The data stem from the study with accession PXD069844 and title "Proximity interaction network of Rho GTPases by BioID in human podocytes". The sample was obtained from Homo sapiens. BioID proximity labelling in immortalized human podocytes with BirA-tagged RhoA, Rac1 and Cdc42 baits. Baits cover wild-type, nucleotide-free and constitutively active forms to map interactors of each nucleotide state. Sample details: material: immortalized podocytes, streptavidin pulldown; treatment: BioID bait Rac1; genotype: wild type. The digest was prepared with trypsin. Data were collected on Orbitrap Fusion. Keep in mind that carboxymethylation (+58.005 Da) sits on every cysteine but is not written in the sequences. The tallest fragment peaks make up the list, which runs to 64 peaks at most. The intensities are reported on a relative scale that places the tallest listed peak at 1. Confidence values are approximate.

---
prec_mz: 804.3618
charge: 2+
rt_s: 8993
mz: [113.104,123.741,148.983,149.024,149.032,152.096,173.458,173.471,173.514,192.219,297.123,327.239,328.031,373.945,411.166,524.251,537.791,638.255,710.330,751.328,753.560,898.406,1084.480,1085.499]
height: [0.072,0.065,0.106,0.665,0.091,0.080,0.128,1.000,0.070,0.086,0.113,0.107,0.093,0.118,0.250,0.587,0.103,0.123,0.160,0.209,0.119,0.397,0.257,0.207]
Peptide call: [-17.0265]-QGQNLWFLCDSQK (99%)
Modifications: cyclisation to pyroglutamate on the N-terminus | Chemical formula: C71H102N18O23S | Bond coverage: 6 of 12 | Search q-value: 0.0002 | Protein match: Tyrosine-protein kinase BAZ1B (BAZ1B, Q9UIG0) | Protein's organism: Homo sapiens | Observed mass: 1606.709 Da | Order not shown by the fragments: Q1-Q3, C9-K13
Ion assignments: 638.255 = y_5, 751.328 = y_6, 898.406 = y_7, 1084.480 = y_8, 297.123 = b_3, 411.166 = b_4, 524.251 = b_5, 710.330 = b_6